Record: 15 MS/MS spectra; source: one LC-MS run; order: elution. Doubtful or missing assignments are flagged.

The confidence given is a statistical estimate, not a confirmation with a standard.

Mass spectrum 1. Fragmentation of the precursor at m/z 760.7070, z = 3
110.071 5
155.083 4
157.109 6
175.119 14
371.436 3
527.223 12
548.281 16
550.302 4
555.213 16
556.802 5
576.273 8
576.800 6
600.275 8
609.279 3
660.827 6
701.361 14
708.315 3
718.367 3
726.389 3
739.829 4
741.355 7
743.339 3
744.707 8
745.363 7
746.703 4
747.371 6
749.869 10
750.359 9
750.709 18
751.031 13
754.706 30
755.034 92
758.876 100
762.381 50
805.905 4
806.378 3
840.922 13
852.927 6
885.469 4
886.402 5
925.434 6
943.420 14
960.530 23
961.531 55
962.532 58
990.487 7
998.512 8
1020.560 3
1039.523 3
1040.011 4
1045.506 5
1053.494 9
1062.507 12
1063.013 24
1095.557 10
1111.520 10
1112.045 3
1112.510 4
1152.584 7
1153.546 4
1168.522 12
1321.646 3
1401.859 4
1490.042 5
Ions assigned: 175.119 = y1 +R, 576.273 = y6, 556.802 = y11^2+, 840.922 = y19^2+, 990.487 = y22^2+ +P[Oxidation]GE, 1062.507 = y24^2+ +GS, 600.275 = b6, 886.402 = b10, 943.420 = b11 +G, 1111.520 = b13 +PA, 1168.522 = b14 +G, 852.927 = b19^2+, 1053.494 = b24^2+, 157.109 = y1-H2O, 885.469 = y9-NH3, 998.512 = y10-NH3, 1095.557 = y11-NH3, 548.281 = y11-NH3^2+, 1152.584 = y12-NH3, 576.800 = y12-NH3^2+, 660.827 = y14-NH3^2+, 925.434 = y21-NH3^2+, 754.706 = parent-H2O^3+, 755.034 = parent-NH3^3+, 1063.013 = y24^2+ isotope
Likeliest peptide: RGSP[Oxidation]GEAGSAGPAGPP[Oxidation]GLRGSP[Oxidation]GSR - 40%; anything else - 60%
Neutral mass: 2279.099 Da

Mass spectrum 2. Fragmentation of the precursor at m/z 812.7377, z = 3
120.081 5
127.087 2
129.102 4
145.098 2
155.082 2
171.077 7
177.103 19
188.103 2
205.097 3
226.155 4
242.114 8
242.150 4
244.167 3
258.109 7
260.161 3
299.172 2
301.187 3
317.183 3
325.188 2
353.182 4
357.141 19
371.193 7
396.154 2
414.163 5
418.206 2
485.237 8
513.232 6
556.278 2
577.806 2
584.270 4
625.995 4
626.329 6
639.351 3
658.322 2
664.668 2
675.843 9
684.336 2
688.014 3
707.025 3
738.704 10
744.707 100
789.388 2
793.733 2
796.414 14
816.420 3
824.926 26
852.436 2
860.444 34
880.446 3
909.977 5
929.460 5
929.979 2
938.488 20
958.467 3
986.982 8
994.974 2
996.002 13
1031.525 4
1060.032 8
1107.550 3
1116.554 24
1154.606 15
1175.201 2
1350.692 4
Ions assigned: 244.167 = y2 +PK, 301.187 = y3 +G, 639.351 = y7, 675.843 = y15^2+, 796.414 = y17^2+ +P[Oxidation]K, 824.926 = y18^2+ +G, 860.444 = y19^2+ +A, 909.977 = y20^2+ +V, 938.488 = y21^2+ +G, 996.002 = y22^2+ +D, 1031.525 = y23^2+ +A, 1060.032 = y24^2+ +G, 707.025 = y24^3+, 1116.554 = y25^2+ +P[Oxidation], 744.707 = y25^3+, 793.733 = y26^3+ +F, 205.097 = b2 +GF, 129.102 = y1-H2O, 226.155 = y2-H2O, 816.420 = y18-NH3^2+, 929.979 = y21-NH3^2+, 1107.550 = y25-H2O^2+, 177.103 = a2, 127.087 = internal GP-CO, 155.082 = internal GP, 171.077 = internal P[Oxidation]G, 242.114 = internal P[Oxidation]GA, 242.150 = internal P[Oxidation]K, 299.172 = internal GP[Oxidation]K, 357.141 = internal P[Oxidation]GAD, 414.163 = internal P[Oxidation]GADG, 513.232 = internal P[Oxidation]GADGV, 120.081 = immonium F
Likeliest peptide: GFP[Oxidation]GADGVAGP[Oxidation]KGPSGERGAP[Oxidation]GPAGPK - 50%; GFP[Oxidation]GADGVAGP[Oxidation]KGPSGERGAPGPAGP[Oxidation]K - 20%; anything else - 30%
Neutral mass: 2435.191 Da

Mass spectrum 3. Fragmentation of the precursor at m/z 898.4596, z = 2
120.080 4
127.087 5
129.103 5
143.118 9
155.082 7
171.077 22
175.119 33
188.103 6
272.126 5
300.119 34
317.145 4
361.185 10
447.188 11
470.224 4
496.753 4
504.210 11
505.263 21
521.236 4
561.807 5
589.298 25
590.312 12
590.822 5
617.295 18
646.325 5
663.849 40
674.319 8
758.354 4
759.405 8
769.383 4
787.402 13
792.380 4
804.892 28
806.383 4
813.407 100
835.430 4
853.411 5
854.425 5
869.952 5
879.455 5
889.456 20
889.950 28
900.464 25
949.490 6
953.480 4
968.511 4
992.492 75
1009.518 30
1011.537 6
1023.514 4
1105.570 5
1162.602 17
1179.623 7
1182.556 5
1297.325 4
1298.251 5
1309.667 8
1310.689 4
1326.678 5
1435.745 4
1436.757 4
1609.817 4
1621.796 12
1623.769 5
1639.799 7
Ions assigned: 175.119 = y1 +R, 361.185 = y3 +GE, 1009.518 = y10, 505.263 = y10^2+, 561.807 = y11^2+ +L, 1179.623 = y12 +G, 590.312 = y12^2+, 1326.678 = y13 +F, 663.849 = y13^2+, 813.407 = y16^2+ +P[Oxidation]GE, 869.952 = y17^2+ +L, 470.224 = b5, 617.295 = b6 +F, 674.319 = b7 +G, 787.402 = b8 +L, 900.464 = b9 +P[Oxidation], 1182.556 = b13, 1435.745 = b15 +PR, 1621.796 = b17 +GE, 879.455 = y9-NH3, 992.492 = y10-NH3, 496.753 = y10-NH3^2+, 1105.570 = y11-NH3, 1162.602 = y12-NH3, 1309.667 = y13-NH3, 804.892 = y16-NH3^2+, 769.383 = b8-H2O, 143.118 = a2, 589.298 = a6, 646.325 = a7, 759.405 = a8, 889.456 = parent-H2O^2+, 889.950 = parent-NH3^2+, 127.087 = internal GP-CO, 155.082 = internal GP, 171.077 = internal P[Oxidation]G, 300.119 = internal P[Oxidation]GE, 447.188 = internal P[Oxidation]GEF, 504.210 = internal P[Oxidation]GEFG, 120.080 = immonium F, 1436.757 = b15 isotope
Likeliest peptide: GLP[Oxidation]GEFGLP[Oxidation]GPAGPRGER - 70%; anything else - 30%
Neutral mass: 1794.905 Da

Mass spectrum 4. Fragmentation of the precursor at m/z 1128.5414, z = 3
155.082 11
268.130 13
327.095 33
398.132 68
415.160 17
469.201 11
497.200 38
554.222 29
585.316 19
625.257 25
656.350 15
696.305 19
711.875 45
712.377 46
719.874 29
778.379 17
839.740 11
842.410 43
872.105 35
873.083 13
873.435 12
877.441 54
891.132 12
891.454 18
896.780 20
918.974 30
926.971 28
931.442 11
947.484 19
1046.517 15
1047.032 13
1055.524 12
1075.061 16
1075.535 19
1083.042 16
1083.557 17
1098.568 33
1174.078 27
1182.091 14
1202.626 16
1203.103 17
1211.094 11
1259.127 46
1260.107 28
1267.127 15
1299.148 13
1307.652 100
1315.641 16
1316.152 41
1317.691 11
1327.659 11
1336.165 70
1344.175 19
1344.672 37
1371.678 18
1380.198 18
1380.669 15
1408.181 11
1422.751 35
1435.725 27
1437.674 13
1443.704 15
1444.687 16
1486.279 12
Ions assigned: 585.316 = y6, 656.350 = y7 +A, 842.410 = y9 +GE, 1098.568 = y12 +GAK, 1422.751 = y16, 711.875 = y16^2+, 918.974 = y20^2+, 947.484 = y21^2+ +G, 1046.517 = y23^2+ +PT, 1075.061 = y24^2+ +G, 1174.078 = y26^2+ +PT, 1202.626 = y27^2+ +G, 1259.127 = y28^2+ +P[Oxidation], 1307.652 = y29^2+ +P, 1336.165 = y30^2+ +G, 1371.678 = y31^2+ +A, 1435.725 = y33^2+ +GA, 415.160 = b5, 1299.148 = y29-NH3^2+, 1327.659 = y30-NH3^2+, 327.095 = b4-NH3, 398.132 = b5-NH3, 497.200 = b6-NH3, 554.222 = b7-NH3, 625.257 = b8-NH3, 696.305 = b9-NH3, 155.082 = internal GP, 268.130 = internal GPP[Oxidation], 712.377 = y16^2+ isotope
Likeliest peptide: GNDGAVGAAGPP[Oxidation]GPTGPTGPP[Oxidation]GFPGAVGAKGEAGPQGAR - 25%; anything else - 75%
Neutral mass: 3382.602 Da

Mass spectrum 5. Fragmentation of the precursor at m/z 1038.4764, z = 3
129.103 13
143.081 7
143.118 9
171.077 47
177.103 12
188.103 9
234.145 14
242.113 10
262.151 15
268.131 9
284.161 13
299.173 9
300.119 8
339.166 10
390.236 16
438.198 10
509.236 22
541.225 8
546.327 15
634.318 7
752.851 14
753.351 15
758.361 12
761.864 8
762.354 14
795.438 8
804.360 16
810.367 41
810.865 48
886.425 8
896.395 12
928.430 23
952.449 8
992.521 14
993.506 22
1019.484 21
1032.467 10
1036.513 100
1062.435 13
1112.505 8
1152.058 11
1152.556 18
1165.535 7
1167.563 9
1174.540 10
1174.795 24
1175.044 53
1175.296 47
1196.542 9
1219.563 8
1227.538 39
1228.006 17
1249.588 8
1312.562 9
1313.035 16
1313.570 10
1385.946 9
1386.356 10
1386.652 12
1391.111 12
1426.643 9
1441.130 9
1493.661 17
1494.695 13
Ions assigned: 234.145 = y2 +SK, 390.236 = y4 +GV, 546.327 = y6 +GV, 1152.058 = y22^2+, 752.851 = b13^2+, 810.367 = b14^2+ +N[Deamidated], 896.395 = b16^2+ +GD, 1312.562 = b24^2+, 129.103 = y1-H2O, 1032.467 = parent-NH3^3+, 753.351 = b13^2+ isotope, 810.865 = b14^2+ isotope, 1152.556 = y22^2+ isotope
Likeliest peptide: SGNC[Carbamidomethyl]YLDIRPRGDN[Deamidated]GDTAC[Carbamidomethyl]SNEIGVGVSK via the M+1 peak - 65%; SGNC[Carbamidomethyl]YLDIRPRGDN[Deamidated]GDTAC[Carbamidomethyl]SN[Deamidated]EIGVGVSK - 20%; anything else - 15%
Protein: Fibrillin-1 (Fbn1, Q61554)
Neutral mass: 3112.407 Da (M+1 peak)

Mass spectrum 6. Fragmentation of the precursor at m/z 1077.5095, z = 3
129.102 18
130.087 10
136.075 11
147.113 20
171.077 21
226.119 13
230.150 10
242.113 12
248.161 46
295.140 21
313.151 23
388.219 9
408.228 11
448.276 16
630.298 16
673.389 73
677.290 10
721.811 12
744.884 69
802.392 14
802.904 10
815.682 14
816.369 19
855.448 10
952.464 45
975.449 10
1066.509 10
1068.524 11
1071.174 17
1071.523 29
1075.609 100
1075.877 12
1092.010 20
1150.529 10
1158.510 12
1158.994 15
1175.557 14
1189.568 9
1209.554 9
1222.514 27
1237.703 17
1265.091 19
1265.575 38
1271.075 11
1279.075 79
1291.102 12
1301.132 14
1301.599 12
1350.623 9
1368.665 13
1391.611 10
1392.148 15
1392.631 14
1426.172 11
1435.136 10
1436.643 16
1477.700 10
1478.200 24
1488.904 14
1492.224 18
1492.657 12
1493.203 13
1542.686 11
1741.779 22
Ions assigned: 147.113 = y1 +K, 248.161 = y2 +T, 448.276 = y4 +SI, 673.389 = y6 +PQ, 744.884 = y13^2+, 802.392 = y14^2+ +N[Deamidated], 952.464 = y25^3+, 630.298 = b5, 721.811 = b12^2+, 1741.779 = b15 +LAN[Deamidated], 1158.510 = b20^2+, 1222.514 = b21^2+ +Q, 1279.075 = b22^2+ +L, 1391.611 = b24^2+ +PQ, 1435.136 = b25^2+ +S, 129.102 = y1-H2O, 130.087 = y1-NH3, 230.150 = y2-H2O, 677.290 = b11-H2O^2+, 1071.174 = parent-H2O^3+, 1071.523 = parent-NH3^3+, 226.119 = internal PQ, 295.140 = internal PQS-H2O, 313.151 = internal PQS, 136.075 = immonium Y
Likeliest peptide: C[Carbamidomethyl]VDVRPGYC[Carbamidomethyl]YTALAN[Deamidated]GRC[Carbamidomethyl]SNQLPQSITK via the M+1 peak - 90%
Modifications: carbamidomethylation on C1, carbamidomethylation on C9, deamidation on N15 and carbamidomethylation on C18
Protein: Fibrillin-1 (Fbn1, Q61554)
Neutral mass: 3229.507 Da (M+1 peak)
Order not fixed by the main ion series: C1-D3, V4-R5, P6-A12, L13-A14, G16-N20, P23-Q24

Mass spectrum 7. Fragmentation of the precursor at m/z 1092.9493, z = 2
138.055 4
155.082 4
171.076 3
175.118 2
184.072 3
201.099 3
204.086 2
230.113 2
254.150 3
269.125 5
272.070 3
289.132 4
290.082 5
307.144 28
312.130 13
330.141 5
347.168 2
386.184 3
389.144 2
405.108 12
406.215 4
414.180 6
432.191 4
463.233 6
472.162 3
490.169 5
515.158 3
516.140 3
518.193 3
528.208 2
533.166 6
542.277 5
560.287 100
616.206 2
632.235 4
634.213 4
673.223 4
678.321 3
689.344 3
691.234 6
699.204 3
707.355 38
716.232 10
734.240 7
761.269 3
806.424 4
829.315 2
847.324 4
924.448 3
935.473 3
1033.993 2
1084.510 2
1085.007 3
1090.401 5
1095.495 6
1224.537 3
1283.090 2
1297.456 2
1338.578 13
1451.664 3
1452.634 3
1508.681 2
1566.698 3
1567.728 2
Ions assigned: 307.144 = y2 +C[Carbamidomethyl]K, 406.215 = y3 +V, 463.233 = y4 +G, 560.287 = y5 +P, 707.355 = y6 +F, 806.424 = y7 +V, 935.473 = y8 +E, 1095.495 = y9 +C[Carbamidomethyl], 1224.537 = y10 +E, 1338.578 = y11 +N, 1451.664 = y12 +I, 1566.698 = y13 +D, 330.141 = b3 +[Carbamyl]-GTQ, 490.169 = b4 +C[Carbamidomethyl], 734.240 = b6 +ED, 847.324 = b7 +I, 1090.401 = b9 +NE, 289.132 = y2-H2O, 184.072 = b2-H2O, 312.130 = b3-H2O, 472.162 = b4-H2O, 716.232 = b6-H2O, 829.315 = b7-H2O, 155.082 = internal PG, 230.113 = internal TQ, 254.150 = internal PGV, 272.070 = internal C[Carbamidomethyl]E-H2O, 290.082 = internal C[Carbamidomethyl]E, 405.108 = internal C[Carbamidomethyl]ED, 414.180 = internal PGVC[Carbamidomethyl], 518.193 = internal C[Carbamidomethyl]EDI, 533.166 = internal QC[Carbamidomethyl]ED
Likeliest peptide: [Carbamyl]-GTQC[Carbamidomethyl]EDINEC[Carbamidomethyl]EVFPGVC[Carbamidomethyl]K - 80%; anything else - 20%
Neutral mass: 2183.884 Da

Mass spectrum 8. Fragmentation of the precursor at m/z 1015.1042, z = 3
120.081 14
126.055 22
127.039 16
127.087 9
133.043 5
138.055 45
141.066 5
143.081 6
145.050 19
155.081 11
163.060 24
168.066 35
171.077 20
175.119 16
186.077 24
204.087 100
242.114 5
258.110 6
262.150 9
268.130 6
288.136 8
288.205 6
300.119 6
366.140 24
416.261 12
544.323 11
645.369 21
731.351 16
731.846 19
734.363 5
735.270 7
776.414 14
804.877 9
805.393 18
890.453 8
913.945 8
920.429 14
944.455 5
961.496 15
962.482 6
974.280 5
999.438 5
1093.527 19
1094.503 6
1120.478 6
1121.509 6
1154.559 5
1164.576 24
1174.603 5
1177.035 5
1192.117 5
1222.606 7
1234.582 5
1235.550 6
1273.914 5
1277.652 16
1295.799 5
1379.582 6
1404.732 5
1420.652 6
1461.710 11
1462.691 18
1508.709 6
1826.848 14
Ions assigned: 175.119 = y1 +R, 262.150 = y2 +S, 805.393 = y7, 920.429 = y8 +N[Deamidated], 1461.710 = y13, 731.351 = y13^2+, 804.877 = y14^2+ +F, 1120.478 = y19^2+, 1177.035 = y20^2+ +I, 141.066 = b2-H2O, 120.081 = immonium F, 133.043 = immonium C(cam), 731.846 = y13^2+ isotope
Likeliest peptide: GTQC[Carbamidomethyl]EDINEC[Carbamidomethyl]EVFPGVC[Carbamidomethyl]KN[Deamidated]GLC[Carbamidomethyl]VNSR - 90%
Modifications: carbamidomethylation on C4, carbamidomethylation on C10, carbamidomethylation on C17, deamidation on N19 and carbamidomethylation on C22
Protein: Fibrillin-1 (Fbn1, Q61554)
Neutral mass: 3042.291 Da
Order not fixed by the main ion series: G1-D6, N8-V12, P14-K18, G20-N24

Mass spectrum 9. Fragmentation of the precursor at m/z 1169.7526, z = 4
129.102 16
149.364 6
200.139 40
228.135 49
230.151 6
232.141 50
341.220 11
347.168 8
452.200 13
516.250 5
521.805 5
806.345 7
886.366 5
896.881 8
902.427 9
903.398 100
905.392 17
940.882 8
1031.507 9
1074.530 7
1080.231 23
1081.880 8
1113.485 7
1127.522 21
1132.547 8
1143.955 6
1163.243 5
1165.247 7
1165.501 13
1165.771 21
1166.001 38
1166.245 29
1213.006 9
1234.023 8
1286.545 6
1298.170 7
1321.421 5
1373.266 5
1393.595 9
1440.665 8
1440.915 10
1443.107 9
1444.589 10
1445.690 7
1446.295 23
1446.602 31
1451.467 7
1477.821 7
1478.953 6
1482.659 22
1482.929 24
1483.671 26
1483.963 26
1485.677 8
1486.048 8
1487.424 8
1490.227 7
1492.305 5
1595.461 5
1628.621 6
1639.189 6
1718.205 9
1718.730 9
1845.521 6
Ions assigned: 232.141 = y2 +GR, 347.168 = y3 +N[Deamidated], 806.345 = y7, 903.398 = y8 +P, 452.200 = y8^2+, 1031.507 = y9 +K, 516.250 = y9^2+, 1132.547 = y10 +T, 896.881 = y15^2+, 228.135 = b2 +NL, 341.220 = b3 +I, 886.366 = y8-NH3, 200.139 = a2, 1165.247 = parent-H2O^4+, 1165.501 = parent-NH3^4+
Likeliest peptide: NLIGTYMC[Carbamidomethyl]IC[Carbamidomethyl]GPGYQRRPDGEGC[Carbamidomethyl]IDENEC[Carbamidomethyl]QTKPGIC[Carbamidomethyl]EN[Deamidated]GR - 60%; anything else - 40%
Neutral mass: 4674.981 Da

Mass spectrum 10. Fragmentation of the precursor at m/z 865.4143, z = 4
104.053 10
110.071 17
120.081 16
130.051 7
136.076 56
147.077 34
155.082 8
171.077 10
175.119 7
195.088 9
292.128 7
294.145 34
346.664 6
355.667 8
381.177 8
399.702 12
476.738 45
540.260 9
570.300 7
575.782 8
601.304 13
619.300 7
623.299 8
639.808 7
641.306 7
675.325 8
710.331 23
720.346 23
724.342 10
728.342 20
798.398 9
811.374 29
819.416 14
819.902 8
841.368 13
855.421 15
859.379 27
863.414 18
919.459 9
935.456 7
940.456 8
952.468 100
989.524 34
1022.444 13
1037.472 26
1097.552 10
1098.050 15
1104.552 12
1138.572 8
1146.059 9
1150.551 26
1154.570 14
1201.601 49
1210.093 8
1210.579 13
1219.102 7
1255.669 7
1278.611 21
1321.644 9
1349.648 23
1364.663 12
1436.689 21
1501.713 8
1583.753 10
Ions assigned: 175.119 = y1 +R, 619.300 = y5, 720.346 = y6 +T, 819.416 = y7 +V, 989.524 = y9 +GI, 1104.552 = y10 +N[Deamidated], 1201.601 = y11 +P, 601.304 = y11^2+, 1364.663 = y12 +Y, 1501.713 = y13 +H, 819.902 = y14^2+ +H, 940.456 = y16^2+ +QI, 1097.552 = y19^2+ +SNI, 1154.570 = y20^2+ +N, 195.088 = b2 +HG, 540.260 = b5 +MTL, 641.306 = b6 +T, 728.342 = b7 +S, 859.379 = b8 +M, 1022.444 = b9 +Y, 811.374 = y14-NH3^2+, 1146.059 = y20-NH3^2+, 1210.093 = y21-NH3^2+, 623.299 = b6-H2O, 710.331 = b7-H2O, 355.667 = b7-H2O^2+, 841.368 = b8-H2O, 292.128 = internal YQ, 104.053 = immonium M, 110.071 = immonium H, 136.076 = immonium Y, 1098.050 = y19^2+ isotope
Likeliest peptide: HGMTLTSMYQNSNIQIHHYPN[Deamidated]GIVTVNC[Carbamidomethyl]AR via the M+1 peak - 85%; anything else - 15%
Modifications: deamidation on N21 and carbamidomethylation on C28
Protein: Transforming growth factor-beta-induced protein ig-h3 (Tgfbi, P82198)
Neutral mass: 3457.628 Da (M+1 peak)
Order not fixed by the main ion series: H1-G2, M3-L5, S12-I14, Q15-I16, G22-I23, V26-A29

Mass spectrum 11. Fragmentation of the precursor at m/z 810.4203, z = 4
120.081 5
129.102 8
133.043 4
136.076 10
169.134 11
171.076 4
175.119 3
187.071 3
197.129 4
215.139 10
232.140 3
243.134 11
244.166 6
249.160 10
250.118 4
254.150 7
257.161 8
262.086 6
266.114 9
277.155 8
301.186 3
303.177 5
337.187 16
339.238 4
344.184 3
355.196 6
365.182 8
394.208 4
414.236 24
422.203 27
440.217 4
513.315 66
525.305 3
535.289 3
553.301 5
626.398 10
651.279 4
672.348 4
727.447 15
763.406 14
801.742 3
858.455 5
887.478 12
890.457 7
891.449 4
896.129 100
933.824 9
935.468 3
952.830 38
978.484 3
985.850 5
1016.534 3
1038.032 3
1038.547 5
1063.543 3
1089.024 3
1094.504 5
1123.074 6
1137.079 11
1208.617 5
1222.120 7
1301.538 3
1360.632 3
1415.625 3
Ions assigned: -
Likeliest peptide: no confident match
Neutral mass: 3237.652 Da

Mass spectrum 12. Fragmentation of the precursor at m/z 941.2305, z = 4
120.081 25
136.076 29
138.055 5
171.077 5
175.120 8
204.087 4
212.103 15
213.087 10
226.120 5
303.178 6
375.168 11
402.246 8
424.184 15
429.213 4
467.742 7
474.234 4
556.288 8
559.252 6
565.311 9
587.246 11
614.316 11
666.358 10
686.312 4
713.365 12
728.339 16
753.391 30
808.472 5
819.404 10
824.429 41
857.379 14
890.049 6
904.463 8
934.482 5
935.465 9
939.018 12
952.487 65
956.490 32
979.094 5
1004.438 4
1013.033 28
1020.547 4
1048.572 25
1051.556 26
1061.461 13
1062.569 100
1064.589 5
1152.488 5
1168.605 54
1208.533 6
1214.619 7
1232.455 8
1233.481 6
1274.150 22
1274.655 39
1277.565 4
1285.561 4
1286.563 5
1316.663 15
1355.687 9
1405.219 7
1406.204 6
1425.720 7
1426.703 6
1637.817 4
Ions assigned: 175.120 = y1 +R, 303.178 = y2 +Q, 402.246 = y3 +V, 565.311 = y4 +Y, 666.358 = y5 +T, 753.391 = y6 +S, 824.429 = y7 +A, 952.487 = y8 +Q, 1051.556 = y9 +V, 1214.619 = y10 +Y, 1425.720 = y12 +PN, 713.365 = y12^2+, 819.404 = y14^2+ +PD, 1316.663 = b12, 956.490 = b18^2+, 1013.033 = b19^2+ +L, 1062.569 = b20^2+ +V, 1168.605 = b22^2+ +PD, 1274.150 = b24^2+ +PN, 1355.687 = b25^2+ +Y, 1405.219 = b26^2+ +V, 934.482 = y8-H2O, 935.465 = y8-NH3, 467.742 = y8-H2O^2+, 212.103 = internal PN, 213.087 = internal PN[Deamidated], 375.168 = internal PNY, 424.184 = internal PDPN, 474.234 = internal PNYV, 587.246 = internal PDPNY, 686.312 = internal PDPNYV, 136.076 = immonium Y, 1274.655 = b24^2+ isotope
Likeliest peptide: LSVGSVYRPN[Deamidated]QNGRGLPDLVPDPNYVQASTYVQR via the M+1 peak - 90%
Modifications: deamidation on N10
Protein: Lysyl oxidase homolog 1 (Loxl1, P97873)
Neutral mass: 3760.893 Da (M+1 peak)
Order not fixed by the main ion series: L1-N12, G13-D18, P21-D22, P23-N24

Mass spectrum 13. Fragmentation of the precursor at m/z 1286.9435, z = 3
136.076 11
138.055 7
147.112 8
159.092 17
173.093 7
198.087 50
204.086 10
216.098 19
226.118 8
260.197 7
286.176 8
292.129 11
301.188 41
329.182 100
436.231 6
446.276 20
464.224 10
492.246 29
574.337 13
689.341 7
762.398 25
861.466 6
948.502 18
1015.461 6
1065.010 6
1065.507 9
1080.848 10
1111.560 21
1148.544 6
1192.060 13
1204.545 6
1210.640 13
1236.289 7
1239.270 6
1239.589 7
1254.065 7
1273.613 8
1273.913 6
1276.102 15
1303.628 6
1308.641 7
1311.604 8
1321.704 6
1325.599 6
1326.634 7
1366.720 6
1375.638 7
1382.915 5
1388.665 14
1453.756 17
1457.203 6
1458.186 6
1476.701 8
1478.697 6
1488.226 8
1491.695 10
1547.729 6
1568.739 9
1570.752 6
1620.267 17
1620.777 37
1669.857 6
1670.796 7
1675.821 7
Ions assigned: 147.112 = y1 +K, 260.197 = y2 +L, 446.276 = y3 +W, 574.337 = y4 +Q, 762.398 = y6 +GM, 861.466 = y7 +V, 948.502 = y8 +S, 1111.560 = y9 +Y, 1210.640 = y10 +V, 1366.720 = y12 +GV, 1453.756 = y13 +S, 1192.060 = y21^2+, 1276.102 = y23^2+ +PA, 1388.665 = y25^2+ +PQ, 1457.203 = y26^2+ +H, 1620.267 = y29^2+ +PQT, 216.098 = b2 +[Carbamyl]-TA, 329.182 = b3 +I, 492.246 = b4 +Y, 1308.641 = b11, 1476.701 = b13 +PA, 198.087 = b2-H2O, 1065.507 = b9-H2O, 1568.739 = b29-H2O^2+, 301.188 = a3, 226.118 = internal QP, 292.129 = internal YQ, 464.224 = internal PQTH, 689.341 = internal PQTHPQ, 136.076 = immonium Y, 159.092 = immonium W, 1620.777 = y29^2+ isotope
Likeliest peptide: [Carbamyl]-TAIYQPQTHPQPAPYGHC[Carbamidomethyl]VTDSGVVYSVGMQWLK - 90%
Modifications: carbamylation on the N-terminus and carbamidomethylation on C18
Protein: Fibronectin (Fn1, P11276)
Neutral mass: 3857.809 Da
Order not fixed by the main ion series: T1-A2, P6-T8, P10-Q11, P12-A13, P14-D21, G23-V24, G29-M30

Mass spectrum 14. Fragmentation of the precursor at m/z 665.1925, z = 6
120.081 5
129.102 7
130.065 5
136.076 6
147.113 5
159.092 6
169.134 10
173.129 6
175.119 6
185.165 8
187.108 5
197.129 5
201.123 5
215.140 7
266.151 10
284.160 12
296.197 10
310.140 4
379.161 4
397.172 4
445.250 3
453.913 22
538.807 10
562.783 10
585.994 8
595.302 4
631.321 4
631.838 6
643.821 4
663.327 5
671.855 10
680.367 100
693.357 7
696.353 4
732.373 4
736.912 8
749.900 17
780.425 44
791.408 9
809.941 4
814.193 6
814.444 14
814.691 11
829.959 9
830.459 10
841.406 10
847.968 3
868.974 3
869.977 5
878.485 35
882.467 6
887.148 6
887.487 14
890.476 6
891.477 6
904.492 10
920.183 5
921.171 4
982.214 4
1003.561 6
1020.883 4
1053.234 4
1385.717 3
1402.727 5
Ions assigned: 175.119 = y1 +R, 538.807 = y9^2+, 631.838 = y11^2+ +GE, 680.367 = y12^2+ +P, 453.913 = y12^3+, 736.912 = y13^2+ +L, 780.425 = y14^2+ +S, 829.959 = y15^2+ +V, 878.485 = y16^2+ +P, 585.994 = y16^3+, 887.148 = y24^3+, 920.183 = y25^3+ +V, 982.214 = y27^3+ +SV, 201.123 = b2 +VT, 445.250 = b4 +IM, 631.321 = b5 +W, 732.373 = b6 +T, 671.855 = y12-NH3^2+, 869.977 = y16-NH3^2+, 296.197 = b3-H2O, 173.129 = a2, 169.134 = internal PV-CO, 187.108 = internal SV, 197.129 = internal PV, 215.140 = internal TI, 266.151 = internal PVS-H2O, 284.160 = internal PVS, 310.140 = internal PPD, 397.172 = internal PPDS, 136.076 = immonium Y, 159.092 = immonium W, 830.459 = y15^2+ isotope, 887.487 = y24^3+ isotope
Likeliest peptide: VTIMWTPPDSVVSGYRVEVLPVSLPGEHGQRLPVNR via the M+1 peak - 90%
Modifications: none
Protein: Fibronectin (Fn1, P11276)
Neutral mass: 3985.111 Da (M+1 peak)
Order not fixed by the main ion series: V1-T2, I3-M4, P7-D9, S10-V11, S13-L20, G26-E27, H28-N35

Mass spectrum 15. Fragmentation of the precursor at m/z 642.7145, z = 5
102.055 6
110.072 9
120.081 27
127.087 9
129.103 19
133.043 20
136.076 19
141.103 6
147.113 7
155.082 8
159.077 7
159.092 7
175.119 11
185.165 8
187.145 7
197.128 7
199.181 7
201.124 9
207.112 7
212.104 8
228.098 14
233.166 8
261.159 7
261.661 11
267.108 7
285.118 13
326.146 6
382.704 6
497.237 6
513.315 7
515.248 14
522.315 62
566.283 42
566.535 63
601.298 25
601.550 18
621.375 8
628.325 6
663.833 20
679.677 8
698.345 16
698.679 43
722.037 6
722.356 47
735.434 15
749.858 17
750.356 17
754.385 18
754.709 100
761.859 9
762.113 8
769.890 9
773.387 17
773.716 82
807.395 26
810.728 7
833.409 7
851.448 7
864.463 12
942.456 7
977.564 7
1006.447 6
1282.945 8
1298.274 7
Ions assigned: 175.119 = y1 +R, 522.315 = y4 +PHL, 261.661 = y4^2+, 621.375 = y5 +V, 735.434 = y6 +N, 864.463 = y7 +E, 977.564 = y8 +L, 833.409 = y14^2+, 942.456 = y16^2+ +AF, 515.248 = b5, 628.325 = b6 +I, 698.345 = y12-H2O^2+, 497.237 = b5-H2O, 201.124 = a2, 102.055 = immonium E, 110.072 = immonium H, 120.081 = immonium F, 133.043 = immonium C(cam)
Likeliest peptide: IN[Deamidated]GTQIC[Carbamidomethyl]PNN[Deamidated]LVAFHDFSSDLENVPHLR - 45%; IN[Deamidated]GTQIC[Carbamidomethyl]PN[Deamidated]NLVAFHDFSSDLENVPHLR - 35%; anything else - 20%
Neutral mass: 3208.536 Da

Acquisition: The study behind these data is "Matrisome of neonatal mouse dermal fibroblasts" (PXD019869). Source organism: Mus musculus. Recorded for this sample: material: extracellular matrix deposited by neonatal dermal fibroblasts; genotype: wild type; extract: decellularized matrix, urea solubilized, deglycosylated, Lys-C/trypsin digest. The protein sample was treated with trypsin for digestion. For these measurements the instrument was LTQ Orbitrap Velos.